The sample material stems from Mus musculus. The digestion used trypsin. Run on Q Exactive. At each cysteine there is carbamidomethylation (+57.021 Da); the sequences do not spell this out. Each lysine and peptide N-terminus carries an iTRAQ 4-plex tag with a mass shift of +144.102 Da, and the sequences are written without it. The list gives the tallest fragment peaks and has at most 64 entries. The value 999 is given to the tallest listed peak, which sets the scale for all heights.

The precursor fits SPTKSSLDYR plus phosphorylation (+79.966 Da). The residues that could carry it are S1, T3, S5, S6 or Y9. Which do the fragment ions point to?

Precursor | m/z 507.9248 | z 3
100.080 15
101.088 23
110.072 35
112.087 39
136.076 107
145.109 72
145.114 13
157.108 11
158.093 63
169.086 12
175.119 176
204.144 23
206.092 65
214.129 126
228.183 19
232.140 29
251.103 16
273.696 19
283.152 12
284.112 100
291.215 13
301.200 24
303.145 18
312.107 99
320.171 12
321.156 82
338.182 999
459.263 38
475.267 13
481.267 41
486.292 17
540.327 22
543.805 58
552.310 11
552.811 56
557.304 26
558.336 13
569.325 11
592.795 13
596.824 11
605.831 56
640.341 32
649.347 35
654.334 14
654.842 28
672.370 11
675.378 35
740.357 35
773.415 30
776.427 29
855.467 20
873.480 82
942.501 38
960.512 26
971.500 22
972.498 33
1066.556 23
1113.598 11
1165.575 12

S1 carries the modification: S(+79.97)PTKSSLDYR. The ions b1 at 312.107, y8++ at 557.304 and y9++ at 605.831 fit S1 and not T3. There is a fit between b1 at 312.107, y9++ at 605.831 and y6 at 740.357 and S1, and none between b1 at 312.107, y9++ at 605.831 and y6 at 740.357 and S5. Looking at b1 at 312.107, y9++ at 605.831 and y6 at 740.357, the match is with S1, not with S6.

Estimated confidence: confident
Identified fragments: 112.087: Imm-R-NH3 | 136.076: Imm-Y | 145.109: whole tag | 157.108: y1-H2O | 158.093: y1-NH3 | 175.119: y1 | 284.112: a1 | 312.107: b1 | 320.171: y2-H2O | 321.156: y2-NH3 | 338.182: y2 | 475.267: parent-H3PO4+++ | 486.292: b7-H3PO4++ | 543.805: b8-H3PO4++ | 557.304: y8++ | 558.336: internal PTKS | 592.795: b8++ | 596.824: y9-H2O++ | 605.831: y9++ | 740.357: y6 | 1113.598: y8